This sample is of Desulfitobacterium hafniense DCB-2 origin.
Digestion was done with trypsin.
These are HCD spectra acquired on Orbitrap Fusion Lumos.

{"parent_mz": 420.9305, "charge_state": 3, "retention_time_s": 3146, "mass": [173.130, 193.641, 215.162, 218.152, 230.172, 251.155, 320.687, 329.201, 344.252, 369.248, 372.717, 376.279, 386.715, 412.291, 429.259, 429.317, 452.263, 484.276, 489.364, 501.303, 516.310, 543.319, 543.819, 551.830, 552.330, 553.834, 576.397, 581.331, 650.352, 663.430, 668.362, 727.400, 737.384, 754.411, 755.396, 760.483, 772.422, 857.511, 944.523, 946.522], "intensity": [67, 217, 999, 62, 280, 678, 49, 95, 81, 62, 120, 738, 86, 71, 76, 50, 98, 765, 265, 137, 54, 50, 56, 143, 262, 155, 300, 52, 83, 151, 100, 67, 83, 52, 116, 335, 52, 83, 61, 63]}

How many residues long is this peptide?
7 residues in total.

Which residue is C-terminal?
K = lysine.

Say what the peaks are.
b2-NH3 484.276 | y1 376.279 | b2^2 251.155 | y5 760.483 | y3 576.397 | whole tag 230.172 | y2 489.364 | b1^2 193.641 | y4 663.430 | b2 501.303 | b5-NH3 755.396 | b4-NH3 668.362 | b5^2 386.715 | b5 772.422 | b3-NH3 581.331 | b5-H2O 754.411

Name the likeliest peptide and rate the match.
[TMT6plex]-RDPSSIK[TMT6plex], probability 0.99